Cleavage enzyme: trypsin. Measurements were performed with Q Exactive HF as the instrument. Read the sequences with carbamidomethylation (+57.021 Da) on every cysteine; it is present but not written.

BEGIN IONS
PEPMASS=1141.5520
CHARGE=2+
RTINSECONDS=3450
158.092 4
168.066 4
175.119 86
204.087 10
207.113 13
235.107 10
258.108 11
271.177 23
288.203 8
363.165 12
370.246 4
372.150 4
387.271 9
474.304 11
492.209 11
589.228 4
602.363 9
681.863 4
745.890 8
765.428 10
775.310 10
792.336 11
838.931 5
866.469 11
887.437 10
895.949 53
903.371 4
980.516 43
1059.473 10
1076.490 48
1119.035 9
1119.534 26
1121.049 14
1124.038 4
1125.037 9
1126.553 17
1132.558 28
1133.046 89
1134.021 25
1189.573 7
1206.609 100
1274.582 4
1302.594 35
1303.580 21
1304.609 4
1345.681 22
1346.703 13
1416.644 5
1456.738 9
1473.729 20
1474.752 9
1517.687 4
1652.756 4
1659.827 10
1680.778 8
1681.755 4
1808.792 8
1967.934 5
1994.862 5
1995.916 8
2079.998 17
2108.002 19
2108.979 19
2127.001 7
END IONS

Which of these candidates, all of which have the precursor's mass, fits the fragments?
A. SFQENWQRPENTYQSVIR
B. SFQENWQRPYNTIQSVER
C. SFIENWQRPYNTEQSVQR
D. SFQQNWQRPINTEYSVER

SFQENWQRPENTYQSVIR, listed as A. Matches (b and y ions) = 23 for A, 12 for B, 3 for C and 4 for D.

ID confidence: 0.99
Fragment ions:
ion	m/z
y1-NH3+	158.092
y1+	175.119
a2+	207.113
b2+	235.107
int(QE)	258.108
y2-NH3+	271.177
y2+	288.203
b3+	363.165
y3-NH3+	370.246
int(QEN)	372.150
y3+	387.271
y4+	474.304
b4+	492.209
b5-NH3+	589.228
y5+	602.363
y11++	681.863
y12++	745.890
y6+	765.428
b6-NH3+	775.310
b6+	792.336
y13++	838.931
y7+	866.469
y14-NH3++	887.437
y14++	895.949
b7-NH3+	903.371
y8+	980.516
b8-NH3+	1059.473
b8+	1076.490
precursor-H2O++	1132.558
precursor-NH3++	1133.046
y10-NH3+	1189.573
y10+	1206.609
b10+	1302.594
y11-NH3+	1345.681
b11+	1416.644
y12-NH3+	1473.729
b12+	1517.687
y13-NH3+	1659.827
b14+	1808.792
a17+	2079.998
b17+	2108.002